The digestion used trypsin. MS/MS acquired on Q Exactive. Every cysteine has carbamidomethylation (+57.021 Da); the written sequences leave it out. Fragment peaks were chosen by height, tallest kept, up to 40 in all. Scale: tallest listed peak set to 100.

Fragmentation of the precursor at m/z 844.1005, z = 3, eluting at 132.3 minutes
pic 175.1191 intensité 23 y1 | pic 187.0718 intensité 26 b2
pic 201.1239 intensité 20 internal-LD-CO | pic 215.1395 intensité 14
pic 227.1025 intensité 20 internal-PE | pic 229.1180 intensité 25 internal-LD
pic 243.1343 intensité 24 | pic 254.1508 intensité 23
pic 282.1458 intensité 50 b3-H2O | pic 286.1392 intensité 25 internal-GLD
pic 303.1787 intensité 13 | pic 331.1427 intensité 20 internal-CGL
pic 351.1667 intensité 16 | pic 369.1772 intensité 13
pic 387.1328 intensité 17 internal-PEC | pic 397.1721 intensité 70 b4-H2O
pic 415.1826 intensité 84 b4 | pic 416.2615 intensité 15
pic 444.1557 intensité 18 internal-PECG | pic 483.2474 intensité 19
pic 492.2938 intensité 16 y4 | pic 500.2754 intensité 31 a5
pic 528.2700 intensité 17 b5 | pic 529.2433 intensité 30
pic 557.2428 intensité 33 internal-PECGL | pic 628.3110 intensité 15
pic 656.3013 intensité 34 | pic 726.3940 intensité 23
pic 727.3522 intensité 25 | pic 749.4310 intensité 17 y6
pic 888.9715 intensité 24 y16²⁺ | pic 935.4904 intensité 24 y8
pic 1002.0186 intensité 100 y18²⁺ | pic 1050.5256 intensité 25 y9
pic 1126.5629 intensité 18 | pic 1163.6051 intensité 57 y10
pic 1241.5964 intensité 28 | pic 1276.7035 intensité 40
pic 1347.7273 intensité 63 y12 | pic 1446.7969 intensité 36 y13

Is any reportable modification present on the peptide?
None.

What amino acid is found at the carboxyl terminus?
Arginine (R)

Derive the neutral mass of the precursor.
2529.280 Da = 3 × (m/z − 1.00728).

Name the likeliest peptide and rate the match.
EGLDIPECGLVAILDADKEGFLR (0.99)

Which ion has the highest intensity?
m/z 1002.0186 is labelled y18²⁺, which refers to the last 18 residues (PECGLVAILDADKEGFLR), charge 2+.